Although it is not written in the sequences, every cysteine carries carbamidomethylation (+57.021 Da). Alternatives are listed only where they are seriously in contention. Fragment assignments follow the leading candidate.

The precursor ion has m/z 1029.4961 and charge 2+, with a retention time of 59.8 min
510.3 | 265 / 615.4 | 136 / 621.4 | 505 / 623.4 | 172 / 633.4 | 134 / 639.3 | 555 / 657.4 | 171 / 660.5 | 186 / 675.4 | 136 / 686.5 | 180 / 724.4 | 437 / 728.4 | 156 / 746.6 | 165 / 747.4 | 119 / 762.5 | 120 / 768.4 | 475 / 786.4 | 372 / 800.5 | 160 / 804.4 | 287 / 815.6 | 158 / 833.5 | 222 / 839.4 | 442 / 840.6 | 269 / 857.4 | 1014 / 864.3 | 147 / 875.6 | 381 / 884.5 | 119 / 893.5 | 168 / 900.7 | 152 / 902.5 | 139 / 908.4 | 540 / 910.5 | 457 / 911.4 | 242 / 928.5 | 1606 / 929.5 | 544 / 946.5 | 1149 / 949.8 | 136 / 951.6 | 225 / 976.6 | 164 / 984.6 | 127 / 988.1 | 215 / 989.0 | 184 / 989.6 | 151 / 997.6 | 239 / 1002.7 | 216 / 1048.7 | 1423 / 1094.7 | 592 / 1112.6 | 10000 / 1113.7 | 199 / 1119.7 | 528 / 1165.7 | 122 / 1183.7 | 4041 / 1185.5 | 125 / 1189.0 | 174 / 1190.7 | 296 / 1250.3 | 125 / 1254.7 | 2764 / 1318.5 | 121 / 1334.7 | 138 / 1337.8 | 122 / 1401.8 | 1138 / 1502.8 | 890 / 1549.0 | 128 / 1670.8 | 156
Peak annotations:
928.5  y8
1112.6  y10
1183.7  y11
1254.7  y12
1401.8  y13
1502.8  y14
804.4  b8
875.6  b9
946.5  b10
910.5  y8-H2O
997.6  y9-H2O
1094.7  y10-H2O
639.3  b7-H2O
786.4  b8-H2O
857.4  b9-H2O
ID: EALGGQTFAAPSGYTLTMDK
Probability correct: 90%
Mods: none; Molecular formula: C90H140N22O31S; Theoretical neutral mass: 2056.9776 Da; Bonds covered: 6 of 19; Measured neutral mass: 2056.978 Da; Residues the ladder does not order: E1-Q6, P11-S12, G13-K20

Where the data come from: Digest: trypsin. Fragments were measured at unit resolution, so match them within 0.5 m/z.